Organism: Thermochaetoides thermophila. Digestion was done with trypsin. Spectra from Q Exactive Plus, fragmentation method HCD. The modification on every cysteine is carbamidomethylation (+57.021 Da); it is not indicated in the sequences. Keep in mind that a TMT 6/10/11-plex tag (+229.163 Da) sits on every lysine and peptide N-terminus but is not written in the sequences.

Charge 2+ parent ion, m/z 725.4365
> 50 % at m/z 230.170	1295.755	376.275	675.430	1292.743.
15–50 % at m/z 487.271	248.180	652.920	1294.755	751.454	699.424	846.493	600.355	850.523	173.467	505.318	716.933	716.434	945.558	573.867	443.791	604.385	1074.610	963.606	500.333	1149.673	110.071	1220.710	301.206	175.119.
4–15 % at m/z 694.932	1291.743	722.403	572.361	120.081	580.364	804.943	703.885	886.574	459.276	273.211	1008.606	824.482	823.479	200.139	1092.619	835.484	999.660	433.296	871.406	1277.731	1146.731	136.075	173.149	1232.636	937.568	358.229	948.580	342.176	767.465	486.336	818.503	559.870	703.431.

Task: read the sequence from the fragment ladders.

A precursor at m/z 725.4365 with charge 2+ means a neutral mass of 1448.858 Da.

With water plus a proton (19.018) as the starting point, the y ladder from the C-terminus reads:
y1 376.275: +357.257 = K(+229.16)
y2 505.318: +129.043 = E
y3 604.385: +99.067 = V
y4 751.454: +147.069 = F
y5 850.523: +99.069 = V
y6 963.606: +113.083 = L/I
y? 1149.673: +186.067 = a gap that could be W, or A + D, or E + G
From the last y ion to the intact peptide (MH+): 300.19 = A with the terminal +229.16

b ladder as read from the N-terminus, with a proton (1.007) as the base:
b1 301.206: +300.199 = A with the terminal +229.16
b2 358.229: +57.023 = G
b3 487.271: +129.042 = E
b4 600.355: +113.084 = L/I
b5 699.424: +99.069 = V
b6 846.493: +147.069 = F
b7 945.558: +99.065 = V
b8 1074.610: +129.052 = E
Subtract the last b ion from the whole peptide (MH+, less water): 357.25 = K(+229.16)

Assigned peptide AGEIVFVEK, theoretical mass 1448.864 Da. The ladders do not distinguish L from I.

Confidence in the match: confident, 99%
Annotation:
376.275  y1
505.318  y2
604.385  y3
751.454  y4
850.523  y5
963.606  y6
1149.673  y8
301.206  b1
358.229  b2
487.271  b3
600.355  b4
699.424  b5
846.493  b6
945.558  b7
1074.610  b8
273.211  a1
459.276  a3
572.361  a4
716.434  p-H2O^2+
120.081  immonium F
230.170  tag ion
716.933  p-H2O^2+ isotope